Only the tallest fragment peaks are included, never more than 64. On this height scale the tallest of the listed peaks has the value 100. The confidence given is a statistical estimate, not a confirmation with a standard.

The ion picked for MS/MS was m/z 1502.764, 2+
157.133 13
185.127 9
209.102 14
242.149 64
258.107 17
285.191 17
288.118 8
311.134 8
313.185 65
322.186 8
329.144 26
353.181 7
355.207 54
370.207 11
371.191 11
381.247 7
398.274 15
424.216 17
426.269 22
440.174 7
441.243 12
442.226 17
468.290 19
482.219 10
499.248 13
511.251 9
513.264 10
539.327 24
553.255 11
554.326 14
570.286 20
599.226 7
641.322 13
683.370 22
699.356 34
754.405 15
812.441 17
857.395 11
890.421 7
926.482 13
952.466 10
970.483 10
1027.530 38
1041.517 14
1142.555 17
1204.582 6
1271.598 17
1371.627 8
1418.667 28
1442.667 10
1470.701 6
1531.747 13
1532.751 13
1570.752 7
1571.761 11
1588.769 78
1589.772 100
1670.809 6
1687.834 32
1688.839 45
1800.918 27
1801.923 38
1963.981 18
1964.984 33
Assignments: 355.207 y3 +HAK | 468.290 y4 +I | 539.327 y5 +A | 699.356 y6 +C[Carbamidomethyl] | 812.441 y7 +L | 926.482 y8 +N | 1027.530 y9 +T | 1142.555 y10 +D | 1271.598 y11 +E | 1418.667 y12 +F | 1531.747 y13 +L | 1588.769 y14 +G | 1687.834 y15 +V | 1800.918 y16 +L | 1963.981 y17 +Y | 185.127 b2 +AI | 242.149 b3 +G | 313.185 b4 +A | 426.269 b5 +L | 554.326 b6 +Q | 683.370 b7 +E | 754.405 b8 +A | 970.483 b10 +SE | 1041.517 b11 +A | 1204.582 b12 +Y | 1570.752 y14-H2O | 1670.809 y15-NH3 | 952.466 b10-H2O | 157.133 a2 | 285.191 a4 | 398.274 a5 | 209.102 int(HA) | 258.107 int(QE) | 288.118 int(EAS) | 311.134 int(QEA-H2O) | 322.186 int(AIH) | 329.144 int(QEA) | 353.181 int(LQE-H2O) | 370.207 int(GALQ) | 371.191 int(LQE) | 442.226 int(ALQE) | 482.219 int(C[Carbamidomethyl]AIH) | 1532.751 y13+i | 1571.761 y14-H2O+i | 1589.772 y14+i | 1688.839 y15+i | 1801.923 y16+i | 1964.984 y17+i
Suggested sequence: AIGALQEASEAYLVGLFEDTNLC[Carbamidomethyl]AIHAK (99%)
Theoretical neutral mass: 3003.5012 Da | Matched intensity: 87% | Cleavages seen: 23 of 27 | Protein's organism: Homo sapiens | Precursor neutral mass: 3003.513 Da | Order taken from the database: A1-I2, S9-E10, H26-K28

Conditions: Sample source (organism): Homo sapiens. Sample conditions: clinical group: histologically normal; time: fetal; material: heart; extract: basic reversed-phase peptide fractionation; method: basic reversed-phase fractionation, LTQ Orbitrap Elite; fraction: 19. Fragmented by HCD.